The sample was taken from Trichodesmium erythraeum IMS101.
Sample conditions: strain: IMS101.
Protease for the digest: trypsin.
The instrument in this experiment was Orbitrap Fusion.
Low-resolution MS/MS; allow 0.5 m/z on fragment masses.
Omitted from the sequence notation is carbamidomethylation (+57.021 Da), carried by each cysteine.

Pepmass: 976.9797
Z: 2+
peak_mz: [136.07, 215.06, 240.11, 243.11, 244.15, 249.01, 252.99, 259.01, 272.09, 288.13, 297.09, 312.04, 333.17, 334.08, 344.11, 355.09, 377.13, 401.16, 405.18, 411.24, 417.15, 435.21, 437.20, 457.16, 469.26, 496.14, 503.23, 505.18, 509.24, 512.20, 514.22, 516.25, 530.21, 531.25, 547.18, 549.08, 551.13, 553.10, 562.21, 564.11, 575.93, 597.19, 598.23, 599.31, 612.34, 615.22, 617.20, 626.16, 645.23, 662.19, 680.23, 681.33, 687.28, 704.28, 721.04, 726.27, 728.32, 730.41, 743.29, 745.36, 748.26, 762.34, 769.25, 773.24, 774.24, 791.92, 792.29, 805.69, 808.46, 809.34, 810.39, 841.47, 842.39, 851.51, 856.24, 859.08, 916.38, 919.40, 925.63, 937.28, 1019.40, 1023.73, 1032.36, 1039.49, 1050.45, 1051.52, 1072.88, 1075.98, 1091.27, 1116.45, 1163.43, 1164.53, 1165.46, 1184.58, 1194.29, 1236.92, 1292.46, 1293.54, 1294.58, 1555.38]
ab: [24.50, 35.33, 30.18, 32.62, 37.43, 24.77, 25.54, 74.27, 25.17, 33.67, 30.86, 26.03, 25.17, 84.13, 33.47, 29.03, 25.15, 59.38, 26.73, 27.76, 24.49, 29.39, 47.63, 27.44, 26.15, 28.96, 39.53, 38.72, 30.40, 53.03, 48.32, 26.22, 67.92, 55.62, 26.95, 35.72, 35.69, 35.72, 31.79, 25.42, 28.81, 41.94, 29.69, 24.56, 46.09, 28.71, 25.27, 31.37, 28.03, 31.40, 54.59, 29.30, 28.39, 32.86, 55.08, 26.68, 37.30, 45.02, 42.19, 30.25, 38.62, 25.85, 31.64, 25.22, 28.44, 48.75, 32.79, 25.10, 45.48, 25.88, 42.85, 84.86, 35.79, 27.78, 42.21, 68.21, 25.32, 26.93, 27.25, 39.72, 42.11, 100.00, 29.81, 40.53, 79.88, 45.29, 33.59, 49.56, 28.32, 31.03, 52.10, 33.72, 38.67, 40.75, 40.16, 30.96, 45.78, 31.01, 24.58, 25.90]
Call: EFGLTLEILEKEDCEK [confident]
Modifications: only the fixed ones; Chemical formula: C85H137N19O31S; Theoretical neutral mass: 1951.9449 Da; Error: -0.0 ppm; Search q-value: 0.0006; From protein: Probable cytosol aminopeptidase (pepA, Q11A96); Protein positions: 212-227
Peaks accounted for: 249.01 (a_2), 334.08 (b_3), 530.21 (b_5-H2O), 551.13 (y_4), 680.23 (y_5), 681.33 (y_5 13C), 762.34 (a_7), 808.46 (y_6), 809.34 (y_6 13C), 810.39 (y_13++), 919.40 (y_7-H2O), 937.28 (y_7), 1032.36 (y_8-H2O), 1050.45 (y_8), 1051.52 (y_8 13C), 1163.43 (y_9), 1164.53 (y_9 13C), 1292.46 (y_10), 1293.54 (y_10 13C)